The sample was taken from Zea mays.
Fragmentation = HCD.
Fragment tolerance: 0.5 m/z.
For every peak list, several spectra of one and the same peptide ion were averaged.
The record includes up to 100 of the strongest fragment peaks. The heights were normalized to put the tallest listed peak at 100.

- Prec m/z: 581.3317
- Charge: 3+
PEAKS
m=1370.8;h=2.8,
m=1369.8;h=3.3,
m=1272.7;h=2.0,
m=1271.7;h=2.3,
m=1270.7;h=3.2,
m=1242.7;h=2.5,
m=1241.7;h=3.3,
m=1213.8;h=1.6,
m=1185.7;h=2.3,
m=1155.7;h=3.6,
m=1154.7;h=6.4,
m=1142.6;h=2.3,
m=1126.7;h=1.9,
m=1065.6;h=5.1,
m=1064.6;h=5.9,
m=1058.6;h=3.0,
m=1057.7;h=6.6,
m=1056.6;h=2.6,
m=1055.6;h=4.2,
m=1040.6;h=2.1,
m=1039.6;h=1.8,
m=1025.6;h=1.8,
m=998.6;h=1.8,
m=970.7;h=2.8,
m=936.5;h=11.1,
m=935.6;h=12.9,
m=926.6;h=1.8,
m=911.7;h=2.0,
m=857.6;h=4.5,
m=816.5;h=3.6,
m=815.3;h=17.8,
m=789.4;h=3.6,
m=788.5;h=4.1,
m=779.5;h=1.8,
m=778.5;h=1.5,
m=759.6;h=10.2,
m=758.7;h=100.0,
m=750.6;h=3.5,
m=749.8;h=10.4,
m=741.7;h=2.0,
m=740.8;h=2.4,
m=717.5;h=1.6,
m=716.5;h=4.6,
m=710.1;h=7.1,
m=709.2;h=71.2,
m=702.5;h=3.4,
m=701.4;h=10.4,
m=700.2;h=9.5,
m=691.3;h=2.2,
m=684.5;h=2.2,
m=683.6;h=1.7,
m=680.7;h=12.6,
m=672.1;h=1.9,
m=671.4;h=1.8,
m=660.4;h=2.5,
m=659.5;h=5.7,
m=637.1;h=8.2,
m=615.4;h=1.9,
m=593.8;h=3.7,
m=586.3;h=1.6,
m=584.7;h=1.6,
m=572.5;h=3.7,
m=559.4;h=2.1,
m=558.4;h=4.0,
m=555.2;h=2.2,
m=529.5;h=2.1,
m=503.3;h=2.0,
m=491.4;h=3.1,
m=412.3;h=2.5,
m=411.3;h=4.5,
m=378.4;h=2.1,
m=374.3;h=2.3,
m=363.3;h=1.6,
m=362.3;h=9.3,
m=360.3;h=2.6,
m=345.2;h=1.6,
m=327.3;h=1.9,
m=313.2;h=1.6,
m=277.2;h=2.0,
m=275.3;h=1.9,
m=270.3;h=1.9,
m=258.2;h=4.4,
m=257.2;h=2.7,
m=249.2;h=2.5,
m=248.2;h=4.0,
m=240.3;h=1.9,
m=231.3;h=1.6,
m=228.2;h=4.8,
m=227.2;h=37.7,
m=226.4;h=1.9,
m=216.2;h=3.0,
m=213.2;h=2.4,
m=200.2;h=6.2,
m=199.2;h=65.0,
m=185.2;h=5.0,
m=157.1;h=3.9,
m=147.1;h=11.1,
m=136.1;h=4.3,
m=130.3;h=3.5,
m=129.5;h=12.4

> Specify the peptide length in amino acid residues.
16 residues in total.

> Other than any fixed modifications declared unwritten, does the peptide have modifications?
None to report.

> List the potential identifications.
LLVGSSQSLRPLESQK (confidence 0.99)

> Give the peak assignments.
147.1 = y1+, 199.2 = a2+, 227.2 = b2+, 257.2 = y2-H2O+, 258.2 = y2-NH3+, 362.3 = y3+, 363.3 = y3+ iso1, 491.4 = y4+, 637.1 = y11++, 680.7 = y12++, 700.2 = y13-H2O++ or y13-NH3++, 701.4 = y6+, 702.5 = y6+ iso1, 709.2 = y13++, 749.8 = y14-H2O++ or y14-NH3++, 758.7 = y14++, 815.3 = y15++, 857.6 = y7+, 970.7 = y8+, 1040.6 = y9-NH3+, 1057.7 = y9+, 1058.6 = y9+ iso1, 1185.7 = y10+

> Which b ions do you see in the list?
b2.